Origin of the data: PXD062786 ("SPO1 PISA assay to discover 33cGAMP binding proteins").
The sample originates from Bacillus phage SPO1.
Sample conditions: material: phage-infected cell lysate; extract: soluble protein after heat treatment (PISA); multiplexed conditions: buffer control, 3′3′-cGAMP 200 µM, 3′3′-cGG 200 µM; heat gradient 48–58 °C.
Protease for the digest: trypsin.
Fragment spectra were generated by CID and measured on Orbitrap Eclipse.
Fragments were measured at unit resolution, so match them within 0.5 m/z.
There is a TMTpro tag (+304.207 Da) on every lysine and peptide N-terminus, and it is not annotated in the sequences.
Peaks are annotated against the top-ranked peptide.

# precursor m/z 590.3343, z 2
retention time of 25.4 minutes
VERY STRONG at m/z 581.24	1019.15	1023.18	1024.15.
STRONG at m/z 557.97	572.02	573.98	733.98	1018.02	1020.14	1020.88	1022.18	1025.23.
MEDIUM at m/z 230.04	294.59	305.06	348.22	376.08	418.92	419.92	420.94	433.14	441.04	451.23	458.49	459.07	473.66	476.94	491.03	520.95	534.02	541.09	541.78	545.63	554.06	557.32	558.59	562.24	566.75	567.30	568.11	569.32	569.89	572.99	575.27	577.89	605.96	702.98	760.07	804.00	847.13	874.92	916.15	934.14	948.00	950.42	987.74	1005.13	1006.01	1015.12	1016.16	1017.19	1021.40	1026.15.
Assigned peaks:
- y5+, 573.98
- y6+, 702.98
- y7+, 804.00
- b1+, 376.08
- b2+, 476.94
- b3+, 605.96
- b4+, 733.98
- b5+, 847.13
- b6+, 934.14
- b7+, 1005.13
- b2-H2O+, 459.07
- b6-H2O+, 916.15
- a3+, 577.89
- prec-H2O++, 581.24
- b7+ isotope, 1006.01
Peptide matches:
  ATEQLSAR	99%
Chemical formula: C43[13C]7H87N13[15N]2O17 | Monoisotopic mass: 1178.6580 Da | Mass error: -3.3 ppm | Share of listed intensity explained: 24% | Backbone bonds with an ion: 7 of 7 | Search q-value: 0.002 | Order taken from the database: none